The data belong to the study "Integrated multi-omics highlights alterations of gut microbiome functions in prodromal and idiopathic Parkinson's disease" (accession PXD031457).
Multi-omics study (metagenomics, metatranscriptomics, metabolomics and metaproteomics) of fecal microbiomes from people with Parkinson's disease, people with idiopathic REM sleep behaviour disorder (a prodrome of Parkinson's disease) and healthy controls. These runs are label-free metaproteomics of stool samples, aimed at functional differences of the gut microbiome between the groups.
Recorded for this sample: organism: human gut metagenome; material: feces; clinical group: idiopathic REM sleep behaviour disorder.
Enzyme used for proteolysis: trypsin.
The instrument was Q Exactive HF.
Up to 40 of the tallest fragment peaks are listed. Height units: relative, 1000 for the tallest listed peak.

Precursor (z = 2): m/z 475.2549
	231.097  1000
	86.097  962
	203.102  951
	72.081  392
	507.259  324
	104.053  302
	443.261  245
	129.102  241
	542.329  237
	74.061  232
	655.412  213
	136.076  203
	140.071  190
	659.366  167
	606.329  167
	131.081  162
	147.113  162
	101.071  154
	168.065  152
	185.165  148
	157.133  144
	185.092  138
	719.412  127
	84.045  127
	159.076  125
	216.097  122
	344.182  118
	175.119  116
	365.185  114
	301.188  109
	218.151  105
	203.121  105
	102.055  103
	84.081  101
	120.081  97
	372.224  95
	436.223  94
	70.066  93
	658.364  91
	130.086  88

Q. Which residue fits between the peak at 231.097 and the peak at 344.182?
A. A gap of 113.085 fits leucine or isoleucine (L/I), residue mass 113.084.

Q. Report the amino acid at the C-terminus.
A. Lysine [K].

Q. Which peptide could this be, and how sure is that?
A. TELVAAM[Oxidation]AK
Est. probability: 0.99

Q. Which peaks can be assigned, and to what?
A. V immonium (72.081) | a1 (74.061) | E-H2O immonium (84.045) | K-NH3 immonium (84.081) | L/I immonium (86.097) | E immonium (102.055) | M immonium (104.053) | y1-H2O (129.102) | y1-NH3 (130.086) | y1 (147.113) | a2 (203.102) | y2 (218.151) | b2 (231.097) | y3-CH4SO (301.188) | b3 (344.182) | y3 (365.185) | y4-CH4SO (372.224) | y4 (436.223) | y5-CH4SO (443.261) | y5 (507.259) | y6-CH4SO (542.329) | y6 (606.329) | y7-CH4SO (655.412) | y7 (719.412)

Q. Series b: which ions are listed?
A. b2 and b3.

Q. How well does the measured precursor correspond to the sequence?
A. Since the calculated m/z is 475.2548, the error works out to +0.2 ppm.

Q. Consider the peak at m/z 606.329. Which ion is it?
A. m/z 606.329 is labelled y6, which refers to the last 6 residues (VAAMAK), charge 1+.